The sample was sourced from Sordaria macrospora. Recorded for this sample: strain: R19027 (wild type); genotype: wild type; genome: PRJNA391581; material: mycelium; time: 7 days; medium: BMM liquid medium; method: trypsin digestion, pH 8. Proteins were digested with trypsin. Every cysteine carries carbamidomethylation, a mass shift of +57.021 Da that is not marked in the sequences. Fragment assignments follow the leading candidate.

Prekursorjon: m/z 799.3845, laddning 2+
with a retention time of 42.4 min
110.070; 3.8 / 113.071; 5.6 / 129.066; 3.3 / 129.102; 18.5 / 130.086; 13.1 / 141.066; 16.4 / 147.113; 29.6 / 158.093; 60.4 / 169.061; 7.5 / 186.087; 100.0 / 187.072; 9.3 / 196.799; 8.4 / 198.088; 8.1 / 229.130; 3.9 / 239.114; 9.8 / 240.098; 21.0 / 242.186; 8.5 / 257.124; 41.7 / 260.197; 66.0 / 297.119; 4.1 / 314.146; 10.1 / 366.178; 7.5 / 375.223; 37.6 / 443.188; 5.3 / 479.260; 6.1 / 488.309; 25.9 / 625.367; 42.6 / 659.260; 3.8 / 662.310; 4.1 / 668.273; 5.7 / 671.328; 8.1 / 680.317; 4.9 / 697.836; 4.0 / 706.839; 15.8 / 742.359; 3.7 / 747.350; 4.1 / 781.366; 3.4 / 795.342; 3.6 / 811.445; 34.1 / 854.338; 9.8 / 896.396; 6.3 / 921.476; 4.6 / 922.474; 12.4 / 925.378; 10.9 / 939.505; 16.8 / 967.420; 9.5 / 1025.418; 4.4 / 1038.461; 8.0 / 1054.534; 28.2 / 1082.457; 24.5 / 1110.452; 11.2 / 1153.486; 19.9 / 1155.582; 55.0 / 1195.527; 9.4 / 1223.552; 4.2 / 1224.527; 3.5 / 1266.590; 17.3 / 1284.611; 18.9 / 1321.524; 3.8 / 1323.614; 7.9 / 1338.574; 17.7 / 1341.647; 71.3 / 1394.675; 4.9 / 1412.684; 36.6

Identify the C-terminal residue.
K, that is, lysine.

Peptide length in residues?
The peptide has 14 residues.

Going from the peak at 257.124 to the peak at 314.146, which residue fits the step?
The peaks are 57.022 apart, matching glycine (G) with residue mass 57.021.

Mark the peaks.
147.113: y(1); 260.197: y(2); 375.223: y(3); 488.309: y(4); 625.367: y(5); 811.445: y(6); 939.505: y(7); 1054.534: y(8); 1155.582: y(9); 1284.611: y(10); 1341.647: y(11); 671.328: y(11)(2+); 1412.684: y(12); 706.839: y(12)(2+); 742.359: y(13)(2+); 186.087: b(2); 257.124: b(3); 314.146: b(4); 443.188: b(5); 659.260: b(7); 1110.452: b(10); 1223.552: b(11); 1338.574: b(12); 129.102: y(1)-18; 130.086: y(1)-17; 242.186: y(2)-18; 922.474: y(7)-17; 1266.590: y(10)-18; 1323.614: y(11)-18; 662.310: y(11)-18(2+); 1394.675: y(12)-18; 697.836: y(12)-18(2+); 169.061: b(2)-17; 239.114: b(3)-18; 240.098: b(3)-17; 297.119: b(4)-17; 1321.524: b(12)-17; 158.093: a(2); 229.130: a(3); 129.066: int. AG; 187.072: int. GE; 366.178: int. HID; 479.260: int. HIDL; 110.070: imm. H

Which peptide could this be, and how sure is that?
* NAAGETDQWHIDLK (high, 99%)